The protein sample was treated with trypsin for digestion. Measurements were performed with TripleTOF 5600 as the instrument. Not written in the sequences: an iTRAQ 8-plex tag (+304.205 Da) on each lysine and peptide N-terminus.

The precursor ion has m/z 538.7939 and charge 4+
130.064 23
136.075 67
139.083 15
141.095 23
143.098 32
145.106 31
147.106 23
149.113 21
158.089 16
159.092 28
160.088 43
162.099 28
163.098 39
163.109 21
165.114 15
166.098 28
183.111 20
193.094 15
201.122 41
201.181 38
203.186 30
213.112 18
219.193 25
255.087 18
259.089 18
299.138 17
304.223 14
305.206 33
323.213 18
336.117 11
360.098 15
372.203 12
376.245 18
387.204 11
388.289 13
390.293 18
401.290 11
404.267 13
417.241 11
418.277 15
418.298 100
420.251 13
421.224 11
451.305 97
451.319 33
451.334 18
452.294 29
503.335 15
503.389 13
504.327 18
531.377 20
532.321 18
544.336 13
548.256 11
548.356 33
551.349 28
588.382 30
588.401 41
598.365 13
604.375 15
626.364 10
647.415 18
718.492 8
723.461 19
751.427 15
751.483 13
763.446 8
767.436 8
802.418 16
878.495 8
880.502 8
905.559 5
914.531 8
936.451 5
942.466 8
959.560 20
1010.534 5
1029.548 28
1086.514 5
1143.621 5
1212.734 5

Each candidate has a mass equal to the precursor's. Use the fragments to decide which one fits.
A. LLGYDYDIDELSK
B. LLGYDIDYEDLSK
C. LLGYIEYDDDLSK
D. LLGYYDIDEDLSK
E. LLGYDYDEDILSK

Answer: D
Looking at matched b and y ions, we get 5 for A, 4 for B, 4 for C, 7 for D and 5 for E.

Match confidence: 99%
Ions assigned: 451.319: y1, 1010.534: y6, 418.298: b1, 531.377: b2, 588.401: b3, 914.531: b5, 1029.548: b6, 503.389: a2, 136.075: immonium Y